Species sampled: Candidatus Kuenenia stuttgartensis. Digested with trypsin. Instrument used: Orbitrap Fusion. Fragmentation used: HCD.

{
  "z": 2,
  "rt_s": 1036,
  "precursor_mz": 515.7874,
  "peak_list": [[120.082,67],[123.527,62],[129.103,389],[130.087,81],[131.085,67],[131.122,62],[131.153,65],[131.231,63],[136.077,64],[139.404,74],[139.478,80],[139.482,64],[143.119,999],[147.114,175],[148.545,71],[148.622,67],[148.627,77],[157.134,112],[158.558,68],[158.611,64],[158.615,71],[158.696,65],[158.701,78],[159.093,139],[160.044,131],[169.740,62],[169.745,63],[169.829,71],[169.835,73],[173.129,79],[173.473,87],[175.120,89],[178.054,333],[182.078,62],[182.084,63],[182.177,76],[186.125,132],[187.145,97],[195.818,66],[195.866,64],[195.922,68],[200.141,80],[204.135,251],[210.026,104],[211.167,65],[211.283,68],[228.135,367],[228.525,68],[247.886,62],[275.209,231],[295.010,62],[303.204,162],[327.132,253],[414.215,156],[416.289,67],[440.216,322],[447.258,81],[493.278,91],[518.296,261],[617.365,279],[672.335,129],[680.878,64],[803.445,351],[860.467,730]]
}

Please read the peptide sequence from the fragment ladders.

The neutral mass of the precursor (m/z 515.7874, 2+) is 1029.560 Da.

y ions in order from the C-terminus, measured from water plus a proton (19.018):
y1 147.114: +128.096 = K
y2 275.209: +128.095 = K
y4 447.258: +172.049 = a gap that may be D + G (this step gives no order)
y5 518.296: +71.038 = A
y6 617.365: +99.069 = V
y7 803.445: +186.080 = W
y8 860.467: +57.022 = G
Gap from the last y ion to MH+: 170.10 = L/I with the terminal +57.02

b-ion series, N-terminus onward, starting at 1.007 (a proton):
b2 228.135: +227.128 = a gap that may be A + R, or L/I + N, or Q + V (this step gives no order)
b3 414.215: +186.080 = W

From these steps alone: [Carbamidomethyl]-LGWVA[172.049 Da]KK. Leu and Ile weigh the same, so both are written L.

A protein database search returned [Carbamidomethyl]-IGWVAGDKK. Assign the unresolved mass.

- GD: calculated 172.048, observed 172.049
The peptide's calculated mass is 1029.561 Da.

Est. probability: 0.90
Explained peaks:
129.103  y1-H2O
130.087  y1-NH3
143.119  a1
147.114  y1
159.093  imm(W)
200.141  a2
228.135  b2
275.209  y2
414.215  b3
447.258  y4
518.296  y5
617.365  y6
803.445  y7
860.467  y8